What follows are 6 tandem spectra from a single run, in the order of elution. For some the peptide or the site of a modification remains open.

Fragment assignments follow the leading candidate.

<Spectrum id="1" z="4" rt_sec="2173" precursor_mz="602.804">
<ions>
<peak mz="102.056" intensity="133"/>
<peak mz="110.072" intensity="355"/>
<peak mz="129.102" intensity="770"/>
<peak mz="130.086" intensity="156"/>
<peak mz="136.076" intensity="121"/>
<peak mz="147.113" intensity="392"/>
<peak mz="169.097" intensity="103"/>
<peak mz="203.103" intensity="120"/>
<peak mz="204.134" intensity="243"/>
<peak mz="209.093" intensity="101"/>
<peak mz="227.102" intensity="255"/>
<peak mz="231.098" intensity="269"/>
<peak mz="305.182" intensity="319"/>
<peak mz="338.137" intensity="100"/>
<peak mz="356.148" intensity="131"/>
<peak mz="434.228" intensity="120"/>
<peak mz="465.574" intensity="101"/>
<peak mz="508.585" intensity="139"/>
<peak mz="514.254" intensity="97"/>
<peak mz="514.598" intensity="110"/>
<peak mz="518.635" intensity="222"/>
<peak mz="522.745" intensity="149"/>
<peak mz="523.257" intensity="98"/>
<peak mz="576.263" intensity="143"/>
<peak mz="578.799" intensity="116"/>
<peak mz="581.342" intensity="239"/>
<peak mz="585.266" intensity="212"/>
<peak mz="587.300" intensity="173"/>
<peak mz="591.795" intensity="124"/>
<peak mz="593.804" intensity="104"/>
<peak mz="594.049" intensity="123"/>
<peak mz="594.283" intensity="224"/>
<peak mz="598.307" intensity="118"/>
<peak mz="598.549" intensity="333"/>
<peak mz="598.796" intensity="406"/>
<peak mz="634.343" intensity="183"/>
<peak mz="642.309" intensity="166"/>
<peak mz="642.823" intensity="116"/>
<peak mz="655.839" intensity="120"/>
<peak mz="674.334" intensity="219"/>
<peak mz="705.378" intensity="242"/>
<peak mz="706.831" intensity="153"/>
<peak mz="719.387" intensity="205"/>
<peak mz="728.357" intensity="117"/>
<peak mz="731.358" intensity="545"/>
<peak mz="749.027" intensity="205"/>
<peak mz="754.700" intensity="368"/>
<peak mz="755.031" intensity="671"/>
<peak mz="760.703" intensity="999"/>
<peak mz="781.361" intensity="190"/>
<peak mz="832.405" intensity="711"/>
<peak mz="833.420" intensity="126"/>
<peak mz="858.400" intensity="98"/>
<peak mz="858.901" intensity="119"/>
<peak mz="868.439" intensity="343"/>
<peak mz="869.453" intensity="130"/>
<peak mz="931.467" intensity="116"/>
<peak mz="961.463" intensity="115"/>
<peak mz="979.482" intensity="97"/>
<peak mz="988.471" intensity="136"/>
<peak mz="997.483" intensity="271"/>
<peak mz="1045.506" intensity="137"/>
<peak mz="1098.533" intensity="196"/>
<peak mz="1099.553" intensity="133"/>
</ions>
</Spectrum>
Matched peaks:
- 102.056: imm. E
- 110.072: imm. H
- 129.102: y1-H2O
- 130.086: y1-NH3
- 136.076: imm. Y
- 147.113: y1
- 169.097: internal PA
- 203.103: internal TE-CO
- 204.134: y2
- 209.093: internal PE-H2O
- 227.102: internal PE
- 231.098: internal TE
- 305.182: y3
- 434.228: y4
- 514.254: b14(3+)
- 578.799: b11-NH3(2+)
- 587.300: b11(2+)
- 598.307: prec-H2O(4+)
- 598.549: prec-NH3(4+)
- 598.796: prec-NH3(4+)+i
- 634.343: y6
- 655.839: b12(2+)
- 705.378: y7
- 728.357: y20(3+)
- 754.700: b21(3+)
- 755.031: b21(3+)+i
- 760.703: y21(3+)
- 781.361: y14(2+)
- 868.439: y8
- 979.482: y9-H2O
- 997.483: y9
- 1098.533: y10
ID: KPAPRAPEPN[+0.9840]NHTEYASIETGK
ID confidence: tentative
Close rivals: KPAPRAPEPNN[+0.9840]HTEYASIETGK - speculative
The fragments leave the site open.

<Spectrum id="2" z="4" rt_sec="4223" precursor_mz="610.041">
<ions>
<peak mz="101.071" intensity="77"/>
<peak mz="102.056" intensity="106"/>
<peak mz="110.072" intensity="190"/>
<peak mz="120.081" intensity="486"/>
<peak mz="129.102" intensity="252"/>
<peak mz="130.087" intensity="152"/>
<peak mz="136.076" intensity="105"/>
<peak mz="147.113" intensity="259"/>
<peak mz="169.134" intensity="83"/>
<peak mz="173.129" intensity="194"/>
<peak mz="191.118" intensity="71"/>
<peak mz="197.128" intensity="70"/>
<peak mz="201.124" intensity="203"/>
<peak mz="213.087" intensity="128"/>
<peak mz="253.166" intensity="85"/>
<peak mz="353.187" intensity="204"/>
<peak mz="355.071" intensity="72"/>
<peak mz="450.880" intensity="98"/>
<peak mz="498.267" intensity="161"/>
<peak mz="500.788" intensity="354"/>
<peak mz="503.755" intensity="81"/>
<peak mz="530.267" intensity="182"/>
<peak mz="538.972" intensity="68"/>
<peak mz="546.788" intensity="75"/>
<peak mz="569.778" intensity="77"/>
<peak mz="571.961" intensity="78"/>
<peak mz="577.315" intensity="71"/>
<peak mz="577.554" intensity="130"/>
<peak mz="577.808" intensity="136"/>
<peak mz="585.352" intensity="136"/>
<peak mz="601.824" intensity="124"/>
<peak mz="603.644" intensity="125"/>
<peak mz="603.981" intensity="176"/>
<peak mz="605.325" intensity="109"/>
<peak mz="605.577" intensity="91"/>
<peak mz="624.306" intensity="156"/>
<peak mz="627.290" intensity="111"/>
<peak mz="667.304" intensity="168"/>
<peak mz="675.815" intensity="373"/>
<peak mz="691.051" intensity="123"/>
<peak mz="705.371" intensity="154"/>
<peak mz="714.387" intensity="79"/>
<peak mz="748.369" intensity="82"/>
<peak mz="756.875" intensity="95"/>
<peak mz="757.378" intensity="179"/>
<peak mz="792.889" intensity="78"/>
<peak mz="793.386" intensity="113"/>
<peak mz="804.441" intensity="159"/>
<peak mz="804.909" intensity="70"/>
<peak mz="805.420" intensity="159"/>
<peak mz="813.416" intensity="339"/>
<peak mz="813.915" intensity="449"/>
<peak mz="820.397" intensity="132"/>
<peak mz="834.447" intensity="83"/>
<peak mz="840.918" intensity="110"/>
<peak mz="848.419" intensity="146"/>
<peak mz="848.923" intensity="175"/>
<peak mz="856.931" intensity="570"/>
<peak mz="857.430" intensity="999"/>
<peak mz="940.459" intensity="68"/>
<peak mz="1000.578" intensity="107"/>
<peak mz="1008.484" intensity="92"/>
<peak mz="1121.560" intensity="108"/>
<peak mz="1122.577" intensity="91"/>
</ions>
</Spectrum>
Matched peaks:
- 102.056: imm. E
- 110.072: imm. H
- 120.081: imm. F
- 129.102: y1-H2O
- 130.087: y1-NH3
- 147.113: y1
- 201.124: y2-NH3
- 253.166: b2-NH3
- 450.880: y12(3+)
- 569.778: y10(2+)
- 585.352: b5
- 627.290: y11(2+)
- 667.304: y12-NH3(2+)
- 675.815: y12(2+)
- 940.459: b8
ID: LRFPAED[-18.0106]EFPDLSSHNNHMAK
ID confidence: speculative
Close rivals: LRFPAEDE[-18.0106]FPDLSSHNNHMAK - speculative
The fragments leave the site open.

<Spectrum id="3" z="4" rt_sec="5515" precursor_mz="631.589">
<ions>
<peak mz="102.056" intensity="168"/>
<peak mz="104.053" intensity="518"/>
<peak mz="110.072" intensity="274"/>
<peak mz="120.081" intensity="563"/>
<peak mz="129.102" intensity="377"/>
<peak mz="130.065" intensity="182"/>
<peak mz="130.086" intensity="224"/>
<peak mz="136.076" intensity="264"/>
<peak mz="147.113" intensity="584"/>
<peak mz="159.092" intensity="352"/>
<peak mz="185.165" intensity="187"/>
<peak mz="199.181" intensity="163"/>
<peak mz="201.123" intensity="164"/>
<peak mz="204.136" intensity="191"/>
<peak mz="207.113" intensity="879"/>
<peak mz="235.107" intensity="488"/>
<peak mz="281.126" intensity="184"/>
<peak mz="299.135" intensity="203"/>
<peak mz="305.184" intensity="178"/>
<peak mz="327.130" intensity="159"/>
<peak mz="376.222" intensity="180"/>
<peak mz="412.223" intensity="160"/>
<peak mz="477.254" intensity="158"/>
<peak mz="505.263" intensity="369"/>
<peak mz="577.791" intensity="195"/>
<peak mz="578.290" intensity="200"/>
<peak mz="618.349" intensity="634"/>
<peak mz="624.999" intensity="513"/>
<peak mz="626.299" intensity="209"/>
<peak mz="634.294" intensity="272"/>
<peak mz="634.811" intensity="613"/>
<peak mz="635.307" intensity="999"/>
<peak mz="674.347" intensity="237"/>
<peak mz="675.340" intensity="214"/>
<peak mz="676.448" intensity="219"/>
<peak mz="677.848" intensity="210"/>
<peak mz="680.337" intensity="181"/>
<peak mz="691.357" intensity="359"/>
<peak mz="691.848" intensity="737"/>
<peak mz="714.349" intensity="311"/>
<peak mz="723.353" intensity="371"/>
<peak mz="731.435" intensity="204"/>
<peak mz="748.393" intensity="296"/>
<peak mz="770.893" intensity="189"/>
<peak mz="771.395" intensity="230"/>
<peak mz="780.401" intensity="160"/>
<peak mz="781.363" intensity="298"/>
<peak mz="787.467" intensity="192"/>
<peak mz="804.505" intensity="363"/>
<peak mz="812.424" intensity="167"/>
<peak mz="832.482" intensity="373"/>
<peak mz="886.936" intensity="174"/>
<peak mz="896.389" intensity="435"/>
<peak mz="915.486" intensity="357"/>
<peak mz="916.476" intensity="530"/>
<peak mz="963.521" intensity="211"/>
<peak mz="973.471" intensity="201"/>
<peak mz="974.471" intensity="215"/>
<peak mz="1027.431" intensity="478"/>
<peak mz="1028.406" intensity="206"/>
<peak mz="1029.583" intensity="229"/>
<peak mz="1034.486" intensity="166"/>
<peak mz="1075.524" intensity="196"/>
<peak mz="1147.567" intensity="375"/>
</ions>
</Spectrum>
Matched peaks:
- 102.056: imm. E
- 110.072: imm. H
- 120.081: imm. F
- 129.102: y1-H2O
- 130.086: y1-NH3
- 147.113: y1
- 204.136: y2
- 477.254: b8(2+)
- 577.791: b10(2+)
- 578.290: b10(2+)+i
- 626.299: b11-NH3(2+)
- 634.811: b11(2+)
- 675.340: y6
- 691.357: b12(2+)
- 771.395: y7-NH3
- 916.476: y9
- 1029.583: b19-H2O(2+)
ID: FRGHLDNISNNLLIGAINIEN[+0.9840]GK
ID confidence: tentative
Close rivals: FRGHLDNISNN[+0.9840]LLIGAINIENGK - speculative; FRGHLDNISN[+0.9840]NLLIGAINIENGK - speculative
The fragments leave the site open.
Source protein: Aconitate hydratase, mitochondrial (Aco2, Q99KI0); Protein's organism: Mus musculus

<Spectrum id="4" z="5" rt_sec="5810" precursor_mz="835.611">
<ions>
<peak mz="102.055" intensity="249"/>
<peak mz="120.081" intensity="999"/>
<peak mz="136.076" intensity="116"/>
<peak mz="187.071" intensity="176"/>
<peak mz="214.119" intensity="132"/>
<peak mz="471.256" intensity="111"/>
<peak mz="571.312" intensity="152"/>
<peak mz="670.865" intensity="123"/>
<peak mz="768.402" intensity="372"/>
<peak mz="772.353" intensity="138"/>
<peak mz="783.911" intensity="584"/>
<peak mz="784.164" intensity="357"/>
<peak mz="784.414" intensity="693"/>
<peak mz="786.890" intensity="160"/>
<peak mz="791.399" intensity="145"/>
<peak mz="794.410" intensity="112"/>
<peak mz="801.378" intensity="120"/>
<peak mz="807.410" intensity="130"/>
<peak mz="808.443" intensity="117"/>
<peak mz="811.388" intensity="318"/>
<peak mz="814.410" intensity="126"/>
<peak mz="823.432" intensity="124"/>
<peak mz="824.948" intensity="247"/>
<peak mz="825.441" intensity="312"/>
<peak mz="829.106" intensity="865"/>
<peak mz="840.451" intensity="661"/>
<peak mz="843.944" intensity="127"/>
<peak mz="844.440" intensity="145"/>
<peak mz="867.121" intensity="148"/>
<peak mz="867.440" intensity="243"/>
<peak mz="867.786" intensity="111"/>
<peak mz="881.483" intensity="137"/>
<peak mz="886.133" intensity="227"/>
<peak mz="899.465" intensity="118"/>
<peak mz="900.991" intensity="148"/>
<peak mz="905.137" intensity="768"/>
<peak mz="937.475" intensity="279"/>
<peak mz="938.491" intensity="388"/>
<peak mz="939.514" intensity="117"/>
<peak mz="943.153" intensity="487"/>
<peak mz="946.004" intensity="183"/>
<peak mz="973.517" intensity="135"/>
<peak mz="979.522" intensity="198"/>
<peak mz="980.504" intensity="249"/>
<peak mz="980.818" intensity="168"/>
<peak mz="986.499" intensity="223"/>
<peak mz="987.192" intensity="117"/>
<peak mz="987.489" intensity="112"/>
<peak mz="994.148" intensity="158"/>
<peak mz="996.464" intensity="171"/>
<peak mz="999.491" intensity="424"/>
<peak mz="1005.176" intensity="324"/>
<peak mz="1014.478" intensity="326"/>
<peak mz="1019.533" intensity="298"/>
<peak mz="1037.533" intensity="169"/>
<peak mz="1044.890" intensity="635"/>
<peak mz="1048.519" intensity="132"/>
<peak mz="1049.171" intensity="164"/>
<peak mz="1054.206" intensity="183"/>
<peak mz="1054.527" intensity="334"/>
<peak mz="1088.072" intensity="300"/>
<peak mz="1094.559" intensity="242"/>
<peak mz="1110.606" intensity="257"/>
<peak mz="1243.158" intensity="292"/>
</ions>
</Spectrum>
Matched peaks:
- 102.055: imm. E
- 120.081: imm. F
- 136.076: imm. Y
- 187.071: internal GE
- 214.119: b3
- 768.402: y14(2+)
- 772.353: b9
- 824.948: y15(2+)
- 829.106: y22(3+)
- 867.121: y23(3+)
- 881.483: y16(2+)
- 886.133: y24(3+)
- 905.137: y25(3+)
- 943.153: y26(3+)
- 946.004: y17(2+)
- 996.464: b11-H2O
- 1005.176: y28(3+)
- 1014.478: b11
- 1019.533: y18(2+)
- 1054.206: y29(3+)
- 1088.072: y19(2+)
- 1243.158: y22(2+)
ID: GGVN[+0.9840]GLTGDLEFGENGGNPNVHFEILGTNYGEELGRGVRK
ID confidence: fair
Close rivals: none

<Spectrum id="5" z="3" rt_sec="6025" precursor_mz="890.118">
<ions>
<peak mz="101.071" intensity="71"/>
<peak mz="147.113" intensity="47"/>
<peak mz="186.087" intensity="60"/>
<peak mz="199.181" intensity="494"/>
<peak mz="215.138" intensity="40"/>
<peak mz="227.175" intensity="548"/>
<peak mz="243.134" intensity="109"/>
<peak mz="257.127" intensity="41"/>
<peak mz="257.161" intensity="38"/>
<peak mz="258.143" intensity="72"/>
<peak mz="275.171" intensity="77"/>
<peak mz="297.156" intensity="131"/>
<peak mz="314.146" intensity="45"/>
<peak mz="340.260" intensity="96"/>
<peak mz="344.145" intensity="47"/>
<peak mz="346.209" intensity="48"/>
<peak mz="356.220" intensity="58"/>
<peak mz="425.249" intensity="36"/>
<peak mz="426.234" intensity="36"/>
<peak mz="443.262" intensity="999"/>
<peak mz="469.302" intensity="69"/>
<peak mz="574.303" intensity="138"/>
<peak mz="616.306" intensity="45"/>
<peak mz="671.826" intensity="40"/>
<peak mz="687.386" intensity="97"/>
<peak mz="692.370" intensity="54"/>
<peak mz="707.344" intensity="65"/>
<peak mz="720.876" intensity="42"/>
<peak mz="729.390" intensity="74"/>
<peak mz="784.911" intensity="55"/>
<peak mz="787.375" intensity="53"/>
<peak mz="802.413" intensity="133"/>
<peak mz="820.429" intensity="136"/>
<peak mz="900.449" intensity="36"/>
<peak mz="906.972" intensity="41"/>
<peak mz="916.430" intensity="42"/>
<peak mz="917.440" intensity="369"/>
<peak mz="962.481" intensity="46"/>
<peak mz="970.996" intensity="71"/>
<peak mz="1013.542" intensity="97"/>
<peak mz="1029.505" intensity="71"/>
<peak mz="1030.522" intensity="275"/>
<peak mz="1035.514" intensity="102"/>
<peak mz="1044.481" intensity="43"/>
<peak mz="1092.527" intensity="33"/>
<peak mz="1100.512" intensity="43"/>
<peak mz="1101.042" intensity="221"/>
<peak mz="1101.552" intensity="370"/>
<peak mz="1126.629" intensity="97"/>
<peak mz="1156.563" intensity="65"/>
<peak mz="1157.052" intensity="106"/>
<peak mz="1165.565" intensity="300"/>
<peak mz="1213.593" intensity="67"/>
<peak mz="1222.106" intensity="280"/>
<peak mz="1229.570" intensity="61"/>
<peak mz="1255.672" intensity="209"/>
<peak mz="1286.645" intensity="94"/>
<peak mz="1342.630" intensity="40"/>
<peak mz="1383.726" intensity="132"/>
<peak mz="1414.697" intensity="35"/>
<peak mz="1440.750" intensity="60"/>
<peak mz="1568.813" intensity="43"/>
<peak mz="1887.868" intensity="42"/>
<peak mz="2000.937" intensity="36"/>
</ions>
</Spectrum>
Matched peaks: none made
ID: no reliable match

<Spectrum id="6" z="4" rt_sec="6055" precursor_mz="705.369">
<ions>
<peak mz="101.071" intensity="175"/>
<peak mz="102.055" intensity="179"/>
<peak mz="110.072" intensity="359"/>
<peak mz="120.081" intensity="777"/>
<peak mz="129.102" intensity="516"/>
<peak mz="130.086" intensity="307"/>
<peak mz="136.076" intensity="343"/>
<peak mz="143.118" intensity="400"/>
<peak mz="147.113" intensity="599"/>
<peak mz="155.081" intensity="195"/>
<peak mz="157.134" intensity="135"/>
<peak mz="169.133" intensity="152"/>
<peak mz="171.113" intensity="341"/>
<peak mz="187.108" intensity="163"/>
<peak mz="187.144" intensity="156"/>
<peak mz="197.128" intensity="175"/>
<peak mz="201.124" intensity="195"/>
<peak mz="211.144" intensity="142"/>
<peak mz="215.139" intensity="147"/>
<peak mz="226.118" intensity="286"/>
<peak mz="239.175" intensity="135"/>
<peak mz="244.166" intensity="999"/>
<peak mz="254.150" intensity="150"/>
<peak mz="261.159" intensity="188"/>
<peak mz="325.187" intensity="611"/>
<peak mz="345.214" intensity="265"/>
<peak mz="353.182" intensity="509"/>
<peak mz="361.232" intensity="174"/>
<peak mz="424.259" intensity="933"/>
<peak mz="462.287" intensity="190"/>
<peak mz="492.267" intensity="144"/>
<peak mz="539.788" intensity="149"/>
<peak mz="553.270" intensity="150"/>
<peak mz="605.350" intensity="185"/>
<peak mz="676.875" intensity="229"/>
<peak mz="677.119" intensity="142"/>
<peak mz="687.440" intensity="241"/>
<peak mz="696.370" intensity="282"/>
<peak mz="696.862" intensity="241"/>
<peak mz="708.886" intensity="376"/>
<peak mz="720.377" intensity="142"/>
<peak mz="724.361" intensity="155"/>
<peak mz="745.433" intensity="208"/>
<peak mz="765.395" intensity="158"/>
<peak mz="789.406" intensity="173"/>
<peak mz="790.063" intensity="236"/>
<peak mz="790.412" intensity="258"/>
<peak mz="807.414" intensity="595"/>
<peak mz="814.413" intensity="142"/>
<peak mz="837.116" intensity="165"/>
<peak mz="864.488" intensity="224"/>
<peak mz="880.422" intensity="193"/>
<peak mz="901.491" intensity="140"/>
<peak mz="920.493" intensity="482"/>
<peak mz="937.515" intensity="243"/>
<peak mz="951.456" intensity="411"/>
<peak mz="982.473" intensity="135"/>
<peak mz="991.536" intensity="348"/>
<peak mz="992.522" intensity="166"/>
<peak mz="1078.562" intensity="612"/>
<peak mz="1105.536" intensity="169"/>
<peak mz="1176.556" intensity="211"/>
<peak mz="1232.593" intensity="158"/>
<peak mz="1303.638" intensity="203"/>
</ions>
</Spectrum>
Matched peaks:
- 110.072: imm. H
- 129.102: y1-H2O
- 130.086: y1-NH3
- 143.118: a2
- 147.113: y1
- 171.113: b2
- 226.118: internal PGA
- 492.267: y4
- 539.788: y10(2+)
- 605.350: y5
- 708.886: y14(2+)
- 720.377: y6
- 789.406: y7-H2O
- 807.414: y7
- 814.413: b18(2+)
- 920.493: y8
- 991.536: y9
- 1078.562: y10
ID: VADALASAAGHLD[-18.0106]DLPGALSALSDLHAHK
ID confidence: speculative
Close rivals: VAD[-18.0106]ALASAAGHLDDLPGALSALSDLHAHK - speculative; VADALASAAGHLDD[-18.0106]LPGALSALSDLHAHK - speculative
The fragments leave the site open.

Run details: Species: Mus musculus. The sample was digested using trypsin. The instrument in this experiment was Q Exactive HF; ions were fragmented by HCD.